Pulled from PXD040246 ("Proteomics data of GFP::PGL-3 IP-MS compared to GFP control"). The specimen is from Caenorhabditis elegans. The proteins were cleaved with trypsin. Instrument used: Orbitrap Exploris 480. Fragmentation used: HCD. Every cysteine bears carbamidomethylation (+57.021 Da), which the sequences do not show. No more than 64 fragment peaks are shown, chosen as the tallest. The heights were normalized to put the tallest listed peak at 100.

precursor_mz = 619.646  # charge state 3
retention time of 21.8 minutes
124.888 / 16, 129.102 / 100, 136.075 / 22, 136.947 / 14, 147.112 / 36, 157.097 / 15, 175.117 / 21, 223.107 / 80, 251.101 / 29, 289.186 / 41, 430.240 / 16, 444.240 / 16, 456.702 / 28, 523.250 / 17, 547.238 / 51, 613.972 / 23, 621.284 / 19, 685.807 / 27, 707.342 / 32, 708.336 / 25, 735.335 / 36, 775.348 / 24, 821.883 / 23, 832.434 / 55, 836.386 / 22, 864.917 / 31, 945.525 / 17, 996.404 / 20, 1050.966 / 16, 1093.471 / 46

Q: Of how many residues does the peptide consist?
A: The peptide is 17 residues long.

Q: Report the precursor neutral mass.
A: 1855.916 Da = 3 × (m/z − 1.00728).

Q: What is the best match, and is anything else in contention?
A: KSVETDDHLSEEVVAAK 99%

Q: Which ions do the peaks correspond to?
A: {"y1-H2O": 129.102, "y1": 147.112, "y3": 289.186, "b4": 444.240, "b8++": 456.702, "precursor-NH3+++": 613.972, "b11++": 621.284, "b12++": 685.807, "y13++": 707.342, "b13++": 735.335, "b7": 775.348, "y8": 832.434, "y16++": 864.917, "y9": 945.525}

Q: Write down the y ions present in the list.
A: y1, y3, y8, y9, y13 and y16.

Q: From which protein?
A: Serine/threonine-protein kinase mrck-1 (mrck-1, O01583), residues 640 to 656.